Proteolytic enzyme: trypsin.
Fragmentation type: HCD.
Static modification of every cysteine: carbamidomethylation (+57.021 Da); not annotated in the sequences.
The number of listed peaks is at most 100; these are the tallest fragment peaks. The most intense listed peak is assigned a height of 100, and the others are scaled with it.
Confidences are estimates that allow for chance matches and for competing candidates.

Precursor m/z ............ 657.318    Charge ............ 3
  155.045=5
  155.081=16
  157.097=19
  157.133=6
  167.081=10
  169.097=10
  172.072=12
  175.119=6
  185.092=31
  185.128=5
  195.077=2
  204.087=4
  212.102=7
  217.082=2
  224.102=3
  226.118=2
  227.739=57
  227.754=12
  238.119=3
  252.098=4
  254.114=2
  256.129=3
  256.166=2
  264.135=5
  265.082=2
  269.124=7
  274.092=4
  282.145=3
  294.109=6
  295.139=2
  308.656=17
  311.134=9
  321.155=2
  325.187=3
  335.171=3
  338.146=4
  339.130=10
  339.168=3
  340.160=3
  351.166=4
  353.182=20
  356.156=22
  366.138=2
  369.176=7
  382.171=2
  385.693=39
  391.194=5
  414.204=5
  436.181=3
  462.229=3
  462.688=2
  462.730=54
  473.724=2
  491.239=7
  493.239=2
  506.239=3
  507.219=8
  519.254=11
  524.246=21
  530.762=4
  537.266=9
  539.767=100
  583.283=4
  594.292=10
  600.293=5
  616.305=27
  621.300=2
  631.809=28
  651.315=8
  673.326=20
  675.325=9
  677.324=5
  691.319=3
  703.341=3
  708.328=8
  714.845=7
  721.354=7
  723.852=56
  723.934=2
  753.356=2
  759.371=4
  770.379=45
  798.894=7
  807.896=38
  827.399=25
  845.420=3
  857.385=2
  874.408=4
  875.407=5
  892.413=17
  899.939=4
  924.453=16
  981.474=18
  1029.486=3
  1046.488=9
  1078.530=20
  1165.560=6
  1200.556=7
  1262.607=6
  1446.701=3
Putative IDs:
- GNPSPAPSPSPGPGPGPGASER: 0.99
Modified residues: none; Formula: C83H128N26O30; Calculated mass: 1968.9290 Da; Matched intensity: 83%; Bonds covered: 19 of 21; Observed mass: 1968.932 Da
Peak labels: 539.767 = y12 2+ | 723.852 = y16 2+ | 462.730 = y10 2+ | 770.379 = y8 | 385.693 = y8 2+ | 807.896 = y18 2+ | 185.092 = internal-PS | 631.809 = y14 2+ | 616.305 = y6 | 827.399 = y9 | 356.156 = b4 | 524.246 = b6 | 673.326 = y7 | 1078.530 = y12 | 353.182 = internal-PSPA | 157.097 = internal-PS-CO | 981.474 = y11 | 892.413 = b10 | 308.656 = y6 2+ | 924.453 = y10 | 155.081 = internal-PG | 172.072 = b2 | 519.254 = y5 | 339.130 = b4-NH3 | 169.097 = internal-PA | 167.081 = internal-PS-H2O | 537.266 = internal-PSPAPS | 675.325 = y15 2+ | 1046.488 = b12 | 708.328 = b8 | 507.219 = b6-NH3 | 651.315 = precursor-H2O 3+ | 269.124 = b3 | 714.845 = y16-H2O 2+ | 491.239 = y11 2+ | 1200.556 = b14 | 212.102 = internal-NP | 798.894 = y18-H2O 2+ | 369.176 = internal-PSPS | 1262.607 = y14 | 175.119 = y1 | 1165.560 = y13 | 155.045 = b2-NH3 | 414.204 = y9 2+ | 264.135 = internal-PSP-H2O | 391.194 = y3 | 600.293 = y20 3+ | 583.283 = y13 2+ | 899.939 = y20 2+ | 252.098 = b3-NH3 | 759.371 = y17 2+ | 338.146 = b4-H2O | 530.762 = y12-H2O 2+ | 874.408 = b10-H2O | 1446.701 = y16 | 282.145 = internal-PSP | 436.181 = b5-NH3 | 339.168 = internal-PSPG | 238.119 = internal-SPA-H2O | 462.229 = y4 | 256.129 = internal-SPA | 506.239 = b6-H2O | 621.300 = b7 | 493.239 = internal-PSPGPG | 753.356 = y8-NH3 | 226.118 = internal-PGA | 217.082 = internal-SE